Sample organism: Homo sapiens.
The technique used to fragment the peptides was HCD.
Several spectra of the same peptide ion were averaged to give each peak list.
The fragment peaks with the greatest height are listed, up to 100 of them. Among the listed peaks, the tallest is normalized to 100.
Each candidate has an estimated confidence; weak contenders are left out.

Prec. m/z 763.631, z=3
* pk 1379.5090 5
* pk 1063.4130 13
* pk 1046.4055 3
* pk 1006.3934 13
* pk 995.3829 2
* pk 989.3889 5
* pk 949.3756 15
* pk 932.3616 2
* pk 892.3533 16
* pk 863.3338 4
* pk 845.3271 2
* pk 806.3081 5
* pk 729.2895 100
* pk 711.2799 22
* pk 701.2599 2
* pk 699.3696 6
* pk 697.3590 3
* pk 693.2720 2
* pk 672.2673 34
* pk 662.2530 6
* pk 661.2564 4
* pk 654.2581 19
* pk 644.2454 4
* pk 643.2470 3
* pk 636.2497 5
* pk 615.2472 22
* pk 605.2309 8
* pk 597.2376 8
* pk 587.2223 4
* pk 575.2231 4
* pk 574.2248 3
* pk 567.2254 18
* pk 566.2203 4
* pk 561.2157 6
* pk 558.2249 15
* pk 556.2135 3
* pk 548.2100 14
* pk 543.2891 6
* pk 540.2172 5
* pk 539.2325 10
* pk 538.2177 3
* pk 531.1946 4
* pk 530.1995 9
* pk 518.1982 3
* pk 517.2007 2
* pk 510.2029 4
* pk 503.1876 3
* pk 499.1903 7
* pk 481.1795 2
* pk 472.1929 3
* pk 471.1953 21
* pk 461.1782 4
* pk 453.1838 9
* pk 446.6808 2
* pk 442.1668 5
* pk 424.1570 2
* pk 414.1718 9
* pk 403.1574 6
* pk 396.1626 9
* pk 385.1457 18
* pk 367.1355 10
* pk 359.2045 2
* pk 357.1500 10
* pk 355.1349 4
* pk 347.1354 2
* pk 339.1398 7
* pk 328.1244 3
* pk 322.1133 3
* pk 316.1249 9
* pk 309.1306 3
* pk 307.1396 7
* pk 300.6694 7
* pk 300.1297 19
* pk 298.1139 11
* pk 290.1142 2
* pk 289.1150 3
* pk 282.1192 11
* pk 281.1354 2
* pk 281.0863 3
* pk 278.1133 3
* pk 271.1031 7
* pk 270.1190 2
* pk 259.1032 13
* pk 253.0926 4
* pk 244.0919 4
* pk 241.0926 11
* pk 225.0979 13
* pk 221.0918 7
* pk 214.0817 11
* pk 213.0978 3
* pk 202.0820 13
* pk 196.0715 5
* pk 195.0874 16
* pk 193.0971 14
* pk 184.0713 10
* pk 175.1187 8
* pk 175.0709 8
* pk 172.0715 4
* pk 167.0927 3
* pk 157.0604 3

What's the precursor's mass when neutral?
2287.871 Da = 3 × (m/z − 1.00728).

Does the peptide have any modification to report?
No, none.

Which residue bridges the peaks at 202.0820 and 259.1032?
The separation is 57.0212, consistent with glycine (G) at residue mass 57.0215.

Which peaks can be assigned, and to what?
167.0927	int GH-CO
172.0715	int GGG
184.0713	b3-H2O+
193.0971	int YG-CO
195.0874	int GH
202.0820	b3+
221.0918	int YG
225.0979	int HS
241.0926	b4-H2O+
259.1032	b4+
278.1133	int YGG
282.1192	y3-H2O+
289.1150	int SGGS
298.1139	b5-H2O+
300.1297	y3+
309.1306	int GGGH
316.1249	b5+
339.1398	y4-H2O+
357.1500	y4+
385.1457	b6-H2O+
396.1626	y5-H2O+
403.1574	b6+
414.1718	y5+
446.6808	y11++
453.1838	y6-H2O+
471.1953	y6+
472.1929	y6+ M+1
538.2177	a7+
540.2172	y7-H2O+
548.2100	b7-H2O+
558.2249	y7+
566.2203	b7+
597.2376	y8-H2O+
605.2309	b8-H2O+
615.2472	y8+
654.2581	y9-H2O+
661.2564	y18++
662.2530	b9-H2O+
672.2673	y9+
711.2799	y10-H2O+
729.2895	y10+
806.3081	b11-H2O+
863.3338	b12-H2O+
892.3533	y11+
949.3756	y12+
1006.3934	y13+
1063.4130	y14+
1379.5090	b20-H2O+

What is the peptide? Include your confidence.
GGSGGSYGGGSGSGGGSGGGYGGGSGGGHSG
Confidence: 99%

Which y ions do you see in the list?
y3, y4, y5, y6, y7, y8, y9, y10, y11, y12, y13, y14 and y18.